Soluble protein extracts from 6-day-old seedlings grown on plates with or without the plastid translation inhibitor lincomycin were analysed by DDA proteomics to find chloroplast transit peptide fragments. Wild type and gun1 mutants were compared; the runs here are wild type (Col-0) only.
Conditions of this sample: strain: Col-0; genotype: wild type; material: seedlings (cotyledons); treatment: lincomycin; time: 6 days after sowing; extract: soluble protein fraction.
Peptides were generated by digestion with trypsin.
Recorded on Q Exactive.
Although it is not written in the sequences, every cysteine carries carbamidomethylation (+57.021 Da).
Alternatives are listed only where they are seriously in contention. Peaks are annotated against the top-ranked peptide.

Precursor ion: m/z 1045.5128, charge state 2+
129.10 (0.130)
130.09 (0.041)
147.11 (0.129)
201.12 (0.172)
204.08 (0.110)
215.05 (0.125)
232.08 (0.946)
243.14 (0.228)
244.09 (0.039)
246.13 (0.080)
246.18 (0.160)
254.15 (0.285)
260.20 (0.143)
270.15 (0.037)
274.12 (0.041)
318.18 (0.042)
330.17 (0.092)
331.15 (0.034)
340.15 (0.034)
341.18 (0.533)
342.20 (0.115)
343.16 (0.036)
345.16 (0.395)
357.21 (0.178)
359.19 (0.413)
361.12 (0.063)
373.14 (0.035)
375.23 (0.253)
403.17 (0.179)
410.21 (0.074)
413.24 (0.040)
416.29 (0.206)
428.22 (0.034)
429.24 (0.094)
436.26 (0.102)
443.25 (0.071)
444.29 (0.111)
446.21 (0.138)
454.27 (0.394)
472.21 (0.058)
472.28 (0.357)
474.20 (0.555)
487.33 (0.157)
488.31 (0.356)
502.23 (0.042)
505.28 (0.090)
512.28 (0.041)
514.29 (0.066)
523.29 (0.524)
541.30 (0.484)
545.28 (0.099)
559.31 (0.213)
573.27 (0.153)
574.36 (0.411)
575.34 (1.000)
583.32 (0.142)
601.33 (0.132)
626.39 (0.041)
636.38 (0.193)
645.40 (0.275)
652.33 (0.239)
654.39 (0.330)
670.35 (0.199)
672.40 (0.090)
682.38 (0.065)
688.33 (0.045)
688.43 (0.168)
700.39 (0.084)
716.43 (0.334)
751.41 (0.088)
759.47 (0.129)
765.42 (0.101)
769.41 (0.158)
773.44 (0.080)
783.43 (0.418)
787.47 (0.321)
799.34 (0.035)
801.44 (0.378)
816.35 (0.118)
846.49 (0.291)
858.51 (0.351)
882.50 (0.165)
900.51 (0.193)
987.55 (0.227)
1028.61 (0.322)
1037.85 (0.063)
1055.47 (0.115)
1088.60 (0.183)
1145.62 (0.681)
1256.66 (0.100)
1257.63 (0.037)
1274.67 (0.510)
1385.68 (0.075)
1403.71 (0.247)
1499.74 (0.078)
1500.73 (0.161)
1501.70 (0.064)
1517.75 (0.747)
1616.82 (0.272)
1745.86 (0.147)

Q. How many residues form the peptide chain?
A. The peptide is 21 residues long.

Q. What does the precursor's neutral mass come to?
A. Multiplying (m/z − 1.00728) by 2 gives a neutral mass of 2089.011 Da.

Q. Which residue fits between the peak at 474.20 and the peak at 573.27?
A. Spacing 99.07 -> valine (V), residue mass 99.07.

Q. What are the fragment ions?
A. y1-18 at 129.10; y1-17 at 130.09; y1 at 147.11; a2 at 204.08; b2 at 232.08; int(IE) at 243.14; int(NE) at 244.09; int(CI-28) at 246.13; y2 at 260.20; int(CI) at 274.12; int(IEV) at 342.20; int(EVN) at 343.16; b3 at 345.16; int(NEE) at 373.14; int(CIE) at 403.17; y4 at 416.29; a4 at 446.21; int(EVNE) at 472.21; b4 at 474.20; y5 at 487.33; int(CIEV) at 502.23; a5 at 545.28; b5 at 573.27; y6 at 574.36; y7 at 645.40; y8 at 716.43; y9 at 787.47; b7-17 at 799.34; b7 at 816.35; y10 at 858.51; y11 at 987.55; y12 at 1088.60; y13 at 1145.62; y14-18 at 1256.66; y14-17 at 1257.63; y14 at 1274.67; y15 at 1403.71; y16-18 at 1499.74; y16-17 at 1500.73; y16 at 1517.75; y17 at 1616.82; y18 at 1745.86

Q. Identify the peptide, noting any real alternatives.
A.
  ACIEVNEEGTEAAAASAGVIK: 99%

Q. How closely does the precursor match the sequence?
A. The m/z should be 1045.5072 in theory, so the error is +5.4 ppm.

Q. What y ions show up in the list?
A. y1, y2, y4, y5, y6, y7, y8, y9, y10, y11, y12, y13, y14, y15, y16, y17 and y18.

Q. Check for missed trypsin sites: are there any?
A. It has none.

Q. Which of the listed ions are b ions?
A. b2, b3, b4, b5 and b7.